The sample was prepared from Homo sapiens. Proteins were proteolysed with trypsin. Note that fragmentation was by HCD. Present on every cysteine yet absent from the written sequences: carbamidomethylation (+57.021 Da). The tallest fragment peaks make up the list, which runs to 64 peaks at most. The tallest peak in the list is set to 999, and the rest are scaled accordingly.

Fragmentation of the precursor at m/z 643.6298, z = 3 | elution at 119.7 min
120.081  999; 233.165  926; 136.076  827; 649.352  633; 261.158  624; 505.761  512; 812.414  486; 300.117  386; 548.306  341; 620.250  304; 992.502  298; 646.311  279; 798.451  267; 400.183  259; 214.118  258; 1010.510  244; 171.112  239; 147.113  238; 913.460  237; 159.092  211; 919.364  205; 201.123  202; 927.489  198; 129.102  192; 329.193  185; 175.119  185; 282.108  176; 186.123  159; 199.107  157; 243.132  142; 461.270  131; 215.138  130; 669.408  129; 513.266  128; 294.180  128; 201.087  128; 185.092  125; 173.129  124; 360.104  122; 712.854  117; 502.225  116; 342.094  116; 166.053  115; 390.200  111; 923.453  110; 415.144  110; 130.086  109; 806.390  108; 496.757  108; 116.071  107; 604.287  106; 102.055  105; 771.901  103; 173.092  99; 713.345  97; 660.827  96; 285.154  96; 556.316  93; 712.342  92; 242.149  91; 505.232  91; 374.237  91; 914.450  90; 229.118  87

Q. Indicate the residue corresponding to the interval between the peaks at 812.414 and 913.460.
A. The difference is 101.046, which corresponds to threonine (T), residue mass 101.048.

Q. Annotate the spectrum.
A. 147.113 y1 +K; 374.237 y4 +LGG; 461.270 y5 +S; 548.306 y6 +S; 649.352 y7 +T; 812.414 y8 +Y; 913.460 y9 +T; 1010.510 y10 +P; 505.761 y10++; 261.158 b2 +FL; 390.200 b3 +E; 505.232 b4 +D; 620.250 b5 +D; 919.364 b8 +PSD; 129.102 y1-H2O; 130.086 y1-NH3; 186.123 y2-H2O; 992.502 y10-H2O; 496.757 y10-H2O++; 646.311 y13-H2O++; 233.165 a2; 171.112 int LG; 173.129 int SL-CO; 185.092 int PS; 199.107 int PT; 201.123 int SL; 215.138 int LE-CO; 243.132 int LE; 282.108 int DPS-H2O; 300.117 int DPS; 342.094 int EDD-H2O; 360.104 int EDD; 415.144 int DDPS; 102.055 Imm-E; 120.081 Imm-F; 136.076 Imm-Y

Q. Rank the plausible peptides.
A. FLEDDPSDPTYTSSLGGK
Confidence: 99%
Other possibilities: none in contention